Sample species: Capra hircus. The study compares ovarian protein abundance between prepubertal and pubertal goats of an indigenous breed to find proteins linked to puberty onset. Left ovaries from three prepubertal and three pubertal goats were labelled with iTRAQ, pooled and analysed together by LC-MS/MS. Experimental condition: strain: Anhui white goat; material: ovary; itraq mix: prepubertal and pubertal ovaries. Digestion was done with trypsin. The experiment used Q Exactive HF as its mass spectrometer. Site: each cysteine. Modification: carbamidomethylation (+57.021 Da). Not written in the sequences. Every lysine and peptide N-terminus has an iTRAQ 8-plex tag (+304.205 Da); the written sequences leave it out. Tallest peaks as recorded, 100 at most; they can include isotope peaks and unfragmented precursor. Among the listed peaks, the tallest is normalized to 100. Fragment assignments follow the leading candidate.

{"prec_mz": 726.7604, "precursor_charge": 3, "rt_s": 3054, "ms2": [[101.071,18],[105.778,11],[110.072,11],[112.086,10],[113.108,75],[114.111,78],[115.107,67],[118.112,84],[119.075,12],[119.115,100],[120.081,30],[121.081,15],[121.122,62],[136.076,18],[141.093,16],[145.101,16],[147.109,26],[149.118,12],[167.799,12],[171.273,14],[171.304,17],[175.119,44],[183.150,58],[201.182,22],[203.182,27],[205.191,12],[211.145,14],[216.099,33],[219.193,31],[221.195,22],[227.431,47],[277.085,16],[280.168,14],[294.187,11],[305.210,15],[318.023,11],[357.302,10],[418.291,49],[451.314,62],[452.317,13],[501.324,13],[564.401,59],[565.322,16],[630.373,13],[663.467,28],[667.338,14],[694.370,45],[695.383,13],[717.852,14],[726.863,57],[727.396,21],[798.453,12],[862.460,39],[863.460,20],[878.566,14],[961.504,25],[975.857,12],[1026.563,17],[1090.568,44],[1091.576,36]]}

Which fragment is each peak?
451.314 -> y_1, 564.401 -> y_2, 663.467 -> y_3, 878.566 -> y_5, 418.291 -> b_1, 565.322 -> b_2, 694.370 -> b_3, 862.460 -> b_5, 1090.568 -> b_7, 798.453 -> y_12-H2O++, 630.373 -> b_3-CH4SO, 101.071 -> imm(Q), 305.210 -> cleaved tag, 113.108 -> reporter ion, 114.111 -> reporter ion, 115.107 -> reporter ion, 118.112 -> reporter ion, 119.115 -> reporter ion, 121.122 -> reporter ion, 452.317 -> y_1 13C, 863.460 -> b_5 13C, 1091.576 -> b_7 13C

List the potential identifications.
LM[Oxidation]EPAVEPLSQVLK
Estimated confidence: confident, 99%
Next best: nothing close

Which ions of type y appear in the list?
y1, y2, y3 and y5.

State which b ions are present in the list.
b1, b2, b3, b5 and b7.

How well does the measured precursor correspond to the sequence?
By calculation the m/z is 726.7603, which means an error of +0.1 ppm.

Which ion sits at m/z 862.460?
The ion at m/z 862.460 is b_5, corresponding to the first 5 residues (LMEPA), charge 1+.